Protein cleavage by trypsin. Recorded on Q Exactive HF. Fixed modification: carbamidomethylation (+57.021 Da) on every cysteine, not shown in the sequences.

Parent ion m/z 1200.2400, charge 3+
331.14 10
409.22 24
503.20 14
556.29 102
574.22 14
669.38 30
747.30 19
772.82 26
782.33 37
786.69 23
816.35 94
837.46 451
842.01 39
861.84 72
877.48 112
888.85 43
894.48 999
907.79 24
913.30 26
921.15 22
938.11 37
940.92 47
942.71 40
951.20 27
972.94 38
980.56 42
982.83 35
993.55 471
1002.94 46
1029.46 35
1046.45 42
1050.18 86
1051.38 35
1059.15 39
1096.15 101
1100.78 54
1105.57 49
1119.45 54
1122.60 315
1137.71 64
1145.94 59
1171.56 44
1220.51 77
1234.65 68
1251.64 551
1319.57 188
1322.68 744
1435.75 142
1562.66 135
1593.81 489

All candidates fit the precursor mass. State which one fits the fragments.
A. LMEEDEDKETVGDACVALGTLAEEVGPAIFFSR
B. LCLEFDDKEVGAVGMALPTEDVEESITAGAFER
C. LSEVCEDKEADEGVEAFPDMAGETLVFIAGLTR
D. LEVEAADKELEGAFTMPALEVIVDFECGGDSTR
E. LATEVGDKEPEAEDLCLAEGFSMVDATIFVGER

Answer: A
The b and y ions that match come to 16 for A, 0 for B, 1 for C, 0 for D and 0 for E.

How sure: confident, 99%
Fragment assignments: 409.22 y3; 556.29 y4; 669.38 y5; 837.46 y7; 894.48 y8; 993.55 y9; 1122.60 y10; 1251.64 y11; 1322.68 y12; 1435.75 y13; 747.30 b6; 1119.45 b9; 1220.51 b10; 1319.57 b11; 1562.66 b14; 861.84 b15++; 1105.57 y10-NH3; 772.82 b14-H2O++; 331.14 int ACV